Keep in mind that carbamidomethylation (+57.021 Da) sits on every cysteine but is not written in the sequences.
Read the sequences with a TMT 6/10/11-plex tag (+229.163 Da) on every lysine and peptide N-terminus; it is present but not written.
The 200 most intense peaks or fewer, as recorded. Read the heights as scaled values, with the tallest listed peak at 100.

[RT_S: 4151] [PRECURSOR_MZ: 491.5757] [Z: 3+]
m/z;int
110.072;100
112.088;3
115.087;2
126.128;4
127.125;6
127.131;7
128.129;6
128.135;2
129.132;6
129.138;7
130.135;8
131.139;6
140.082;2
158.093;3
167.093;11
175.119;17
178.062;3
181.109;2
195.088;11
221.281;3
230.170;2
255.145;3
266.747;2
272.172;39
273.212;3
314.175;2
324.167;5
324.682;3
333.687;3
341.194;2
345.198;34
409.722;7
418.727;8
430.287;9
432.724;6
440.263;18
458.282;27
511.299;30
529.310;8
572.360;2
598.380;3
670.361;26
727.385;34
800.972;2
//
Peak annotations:
175.12 → y1
272.17 → y2
345.20 → b1
458.28 → b2
670.36 → b4
727.39 → b5
432.72 → b6++
158.09 → y1-NH3
255.15 → y2-NH3
341.19 → y3-H3PO4
511.30 → y5-H3PO4
324.68 → y6-H3PO4++
430.29 → a2
167.09 → internal GH-CO
195.09 → internal GH
110.07 → Imm-H
112.09 → Imm-R-NH3
230.17 → whole tag
126.13 → reporter ion
127.13 → reporter ion
127.13 → reporter ion
128.13 → reporter ion
128.14 → reporter ion
129.13 → reporter ion
129.14 → reporter ion
130.14 → reporter ion
131.14 → reporter ion
Ranked matches: {"DLPDGHAVS[Phospho]PR": 0.99}
Chemical formula: C57[13C]4H99N17[15N]O22P
Theoretical neutral mass: 1471.7023 Da
Precursor mass error: +2.0 ppm
Bond coverage: 7 of 10
Protein: Calmodulin-regulated spectrin-associated protein 3 (Camsap3, Q80VC9)
Position in protein: 326-336
Organism: Mus musculus
Order not shown by the fragments: P3-D4, A7-S9

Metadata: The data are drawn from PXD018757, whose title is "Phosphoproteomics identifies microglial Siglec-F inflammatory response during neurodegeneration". The sample was taken from Mus musculus. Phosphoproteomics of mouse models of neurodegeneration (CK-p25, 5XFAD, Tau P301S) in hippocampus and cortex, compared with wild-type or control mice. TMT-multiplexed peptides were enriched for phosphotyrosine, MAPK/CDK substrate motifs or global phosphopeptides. Sample details: method: TMT labelled, phosphopeptide enrichment, LC-MS/MS. Protein digestion was performed with trypsin. Ion dissociation was performed by HCD.